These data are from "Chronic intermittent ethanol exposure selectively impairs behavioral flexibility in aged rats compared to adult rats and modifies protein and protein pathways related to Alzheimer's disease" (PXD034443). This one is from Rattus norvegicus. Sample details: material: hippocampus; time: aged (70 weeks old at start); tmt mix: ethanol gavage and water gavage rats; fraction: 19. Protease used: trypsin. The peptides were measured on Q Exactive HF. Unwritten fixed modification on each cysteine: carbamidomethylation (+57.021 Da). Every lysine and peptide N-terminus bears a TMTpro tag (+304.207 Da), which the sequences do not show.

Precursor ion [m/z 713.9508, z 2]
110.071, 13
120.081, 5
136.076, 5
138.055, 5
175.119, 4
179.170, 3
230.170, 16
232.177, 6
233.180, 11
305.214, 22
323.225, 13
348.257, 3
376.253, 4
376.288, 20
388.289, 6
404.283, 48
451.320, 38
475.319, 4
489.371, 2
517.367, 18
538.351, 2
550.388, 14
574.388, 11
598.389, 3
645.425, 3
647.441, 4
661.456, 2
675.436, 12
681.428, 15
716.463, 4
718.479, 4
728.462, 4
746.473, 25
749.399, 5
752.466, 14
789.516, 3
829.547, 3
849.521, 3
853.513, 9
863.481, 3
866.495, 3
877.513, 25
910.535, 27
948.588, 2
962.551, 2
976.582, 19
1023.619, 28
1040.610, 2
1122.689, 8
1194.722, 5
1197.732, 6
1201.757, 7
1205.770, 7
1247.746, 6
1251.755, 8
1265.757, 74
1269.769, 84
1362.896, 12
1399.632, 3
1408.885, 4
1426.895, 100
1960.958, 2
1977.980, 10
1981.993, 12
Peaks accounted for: {"tag ion": 305.214, "a1": 376.288, "b1": 404.283, "y1": 451.320, "a2": 489.371, "b2": 517.367, "y2": 550.388, "b3": 574.388, "a4": 647.441, "b4": 675.436, "y3": 681.428, "a5": 718.479, "b5-18": 728.462, "b5": 746.473, "y4": 752.466, "a6": 849.521, "y5": 853.513, "b6": 877.513, "y6": 910.535, "a7": 948.588, "b7": 976.582, "y7": 1023.619, "prec": 1426.895}
Top candidate: VIGTAMVK
Conf.: confident
Not ruled out: none
Mods: only the fixed ones
Formula: C52[13C]14H117N11[15N]4O16S
Theoretical neutral mass: 1425.8875 Da
Error: -0.3 ppm
Explained intensity: 55%
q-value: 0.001
Stretches of unproven order: none